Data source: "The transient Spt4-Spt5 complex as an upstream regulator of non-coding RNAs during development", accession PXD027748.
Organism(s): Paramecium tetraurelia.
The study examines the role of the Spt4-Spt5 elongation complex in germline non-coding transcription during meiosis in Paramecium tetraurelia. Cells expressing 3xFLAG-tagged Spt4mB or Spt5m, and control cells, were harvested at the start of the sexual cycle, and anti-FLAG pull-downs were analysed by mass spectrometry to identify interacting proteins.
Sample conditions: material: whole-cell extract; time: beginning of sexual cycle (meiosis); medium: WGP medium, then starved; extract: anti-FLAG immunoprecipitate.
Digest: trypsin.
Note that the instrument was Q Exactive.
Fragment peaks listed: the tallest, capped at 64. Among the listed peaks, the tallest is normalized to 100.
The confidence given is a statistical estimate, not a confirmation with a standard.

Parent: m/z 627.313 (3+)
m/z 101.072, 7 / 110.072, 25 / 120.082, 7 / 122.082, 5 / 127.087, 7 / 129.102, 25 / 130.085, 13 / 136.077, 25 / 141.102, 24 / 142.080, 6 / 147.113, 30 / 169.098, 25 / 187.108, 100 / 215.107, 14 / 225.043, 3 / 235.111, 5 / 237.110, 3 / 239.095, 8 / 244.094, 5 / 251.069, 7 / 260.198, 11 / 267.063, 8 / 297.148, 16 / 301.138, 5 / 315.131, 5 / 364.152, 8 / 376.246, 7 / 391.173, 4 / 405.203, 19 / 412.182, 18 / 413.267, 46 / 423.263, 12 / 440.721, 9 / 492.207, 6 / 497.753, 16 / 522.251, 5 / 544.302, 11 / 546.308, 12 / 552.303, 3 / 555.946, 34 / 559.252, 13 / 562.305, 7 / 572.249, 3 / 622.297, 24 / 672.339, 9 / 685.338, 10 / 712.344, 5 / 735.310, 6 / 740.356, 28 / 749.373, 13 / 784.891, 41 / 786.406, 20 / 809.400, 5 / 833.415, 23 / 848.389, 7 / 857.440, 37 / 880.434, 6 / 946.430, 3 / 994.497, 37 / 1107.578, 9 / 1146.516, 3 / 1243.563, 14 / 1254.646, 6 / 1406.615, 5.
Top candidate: DVPAQDFIHAYAEYLK
How sure: 0.99
Formula: C88H126N20O26
Calculated monoisotopic mass: 1878.9152 Da
Matched intensity: 69%
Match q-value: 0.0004
Neutral mass: 1878.917 Da
Order not shown by the fragments: D1-V2, Y11-A12
Fragment ions:
y(1)	147.113
y(2)	260.198
y(3)	423.263
y(4)	552.303
y(6)	786.406
y(7)	857.440
y(8)	994.497
y(8)++	497.753
y(9)	1107.578
y(10)	1254.646
y(11)++	685.338
y(12)++	749.373
y(13)++	784.891
y(14)++	833.415
y(14)+++	555.946
y(1)-H2O	129.102
y(1)-NH3	130.085
y(12)-H2O++	740.356
a(2)	187.108
internal PA-CO	141.102
internal PA	169.098
internal QD	244.094
internal AQD	315.131
internal YAE	364.152
internal PAQD	412.182
internal PAQDF	559.252
internal PAQDFI	672.339
imm Q	101.072
imm H	110.072
imm F	120.082
imm Y	136.077